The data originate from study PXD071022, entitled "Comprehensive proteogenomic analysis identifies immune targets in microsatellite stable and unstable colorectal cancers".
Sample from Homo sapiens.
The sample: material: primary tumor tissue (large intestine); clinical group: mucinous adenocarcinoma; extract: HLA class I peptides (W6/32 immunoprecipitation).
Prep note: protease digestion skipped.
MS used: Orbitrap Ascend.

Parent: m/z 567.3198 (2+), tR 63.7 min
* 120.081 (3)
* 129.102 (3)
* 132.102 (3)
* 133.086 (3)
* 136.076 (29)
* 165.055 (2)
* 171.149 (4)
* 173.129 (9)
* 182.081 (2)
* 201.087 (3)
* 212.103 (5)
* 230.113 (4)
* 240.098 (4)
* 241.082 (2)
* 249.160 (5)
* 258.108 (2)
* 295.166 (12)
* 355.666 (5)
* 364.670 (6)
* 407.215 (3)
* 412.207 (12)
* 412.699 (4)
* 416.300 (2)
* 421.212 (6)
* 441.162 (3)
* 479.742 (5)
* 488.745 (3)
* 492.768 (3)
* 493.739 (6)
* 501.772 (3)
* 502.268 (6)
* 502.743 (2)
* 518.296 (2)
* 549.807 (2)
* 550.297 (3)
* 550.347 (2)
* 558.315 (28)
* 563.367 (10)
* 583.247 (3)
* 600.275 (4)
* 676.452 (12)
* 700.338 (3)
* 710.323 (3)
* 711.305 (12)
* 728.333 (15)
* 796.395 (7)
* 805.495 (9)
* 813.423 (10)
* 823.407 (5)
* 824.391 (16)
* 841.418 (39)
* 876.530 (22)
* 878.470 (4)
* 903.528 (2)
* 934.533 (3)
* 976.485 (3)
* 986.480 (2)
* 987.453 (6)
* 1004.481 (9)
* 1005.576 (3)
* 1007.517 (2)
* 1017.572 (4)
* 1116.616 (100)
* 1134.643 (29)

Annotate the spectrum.
  132.10 y1 +I
  416.30 y3 +RK
  563.37 y4 +F
  676.45 y5 +L
  805.50 y6 +E
  876.53 y7 +A
  1005.58 y8 +E
  258.11 b2 +QE
  501.77 b8++
  240.10 b2-H2O
  241.08 b2-NH3
  441.16 b4-NH3
  700.34 b6-H2O
  492.77 b8-H2O++
  230.11 a2
  558.32 precursor-H2O++
  120.08 imm F

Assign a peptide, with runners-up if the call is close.
1. QEAELFRKI [99%]
Probably mixed in: QEDRAQLYI [z=2] - y2 295.17, b5 600.28, b6 728.33, b7 841.42, y7 878.47, b8 1004.48, y8 1007.52